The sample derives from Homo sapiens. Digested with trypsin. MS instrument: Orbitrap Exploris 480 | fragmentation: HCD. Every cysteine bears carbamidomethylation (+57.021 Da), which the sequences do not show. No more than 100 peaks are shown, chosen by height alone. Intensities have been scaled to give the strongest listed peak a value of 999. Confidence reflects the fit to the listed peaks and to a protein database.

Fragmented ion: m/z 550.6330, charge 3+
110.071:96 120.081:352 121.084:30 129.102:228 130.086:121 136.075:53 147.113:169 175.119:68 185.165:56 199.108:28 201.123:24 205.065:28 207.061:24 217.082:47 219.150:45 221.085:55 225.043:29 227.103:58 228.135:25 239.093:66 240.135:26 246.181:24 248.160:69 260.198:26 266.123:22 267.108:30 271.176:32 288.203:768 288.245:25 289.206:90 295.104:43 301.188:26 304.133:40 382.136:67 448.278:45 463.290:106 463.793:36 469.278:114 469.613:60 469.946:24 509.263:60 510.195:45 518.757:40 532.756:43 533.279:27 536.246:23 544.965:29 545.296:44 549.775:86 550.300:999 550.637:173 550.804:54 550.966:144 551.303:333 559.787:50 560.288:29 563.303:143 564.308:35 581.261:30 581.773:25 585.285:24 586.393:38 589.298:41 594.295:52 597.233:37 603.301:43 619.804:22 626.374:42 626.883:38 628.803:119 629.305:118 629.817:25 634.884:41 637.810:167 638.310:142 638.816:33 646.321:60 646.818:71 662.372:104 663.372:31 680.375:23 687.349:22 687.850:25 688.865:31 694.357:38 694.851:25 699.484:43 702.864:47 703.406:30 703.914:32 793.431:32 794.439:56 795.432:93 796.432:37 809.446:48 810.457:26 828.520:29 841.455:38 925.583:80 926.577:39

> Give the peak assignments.
- y1, 147.113
- y2, 246.181
- y5, 586.393
- y6, 699.484
- y7, 828.520
- y8, 925.583
- y8^2, 463.290
- y11^2, 634.884
- y12^2, 703.406
- y12^3, 469.278
- b3, 382.136
- b4, 510.195
- b5, 597.233
- b9^2, 532.756
- b10^2, 589.298
- b11^2, 646.321
- b12^2, 702.864
- y1-H2O, 129.102
- y1-NH3, 130.086
- y11-NH3^2, 626.374
- b11-NH3^2, 637.810
- b12-NH3^2, 694.357
- a2, 217.082
- parent-NH3^3, 544.965
- parent^3, 550.637
- H immonium, 110.071
- y8^2+i, 463.793
- y12^3+i, 469.613
- y12^3+2i, 469.946
- parent-NH3^3+i, 545.296
- parent^3+i, 550.966
- b11-NH3^2+i, 638.310
- b11-NH3^2+2i, 638.816
- b11^2+i, 646.818
- y12^2+i, 703.914

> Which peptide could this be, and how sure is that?
1. DEHQSKPEILNLVK, 99%